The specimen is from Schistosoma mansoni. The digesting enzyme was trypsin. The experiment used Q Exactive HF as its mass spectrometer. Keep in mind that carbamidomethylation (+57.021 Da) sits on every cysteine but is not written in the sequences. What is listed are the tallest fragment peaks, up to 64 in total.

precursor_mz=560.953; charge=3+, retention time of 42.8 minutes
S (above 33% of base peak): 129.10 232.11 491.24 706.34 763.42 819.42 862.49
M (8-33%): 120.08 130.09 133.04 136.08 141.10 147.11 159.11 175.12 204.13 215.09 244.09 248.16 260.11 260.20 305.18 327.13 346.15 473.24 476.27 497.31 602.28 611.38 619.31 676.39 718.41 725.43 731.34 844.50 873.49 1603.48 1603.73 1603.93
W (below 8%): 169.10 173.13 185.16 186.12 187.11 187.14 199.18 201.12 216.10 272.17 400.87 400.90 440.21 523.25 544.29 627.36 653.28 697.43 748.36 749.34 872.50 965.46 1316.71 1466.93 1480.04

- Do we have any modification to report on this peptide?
  No, nothing to report.

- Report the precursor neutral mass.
  1679.837 Da [(m/z − 1.00728) × 3].

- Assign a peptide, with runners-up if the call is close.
  IYQDGATIISQGETGK 0.99

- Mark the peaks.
  129.10  y1-H2O
130.09  y1-NH3
136.08  Imm-Y
147.11  y1
186.12  y2-H2O
187.11  y2-NH3
204.13  y2
244.09  internal DGA
305.18  y3
473.24  y5-H2O
491.24  y5
602.28  y6-NH3
619.31  y6
706.34  y7
731.34  b7-H2O
749.34  b7
819.42  y8
Likely co-fragmented peptide: CVVSSISELK (2+, m/z 561.30): b2 260.11, y2 260.20, y4 476.27, y6 676.39, y7 763.42, y8 862.49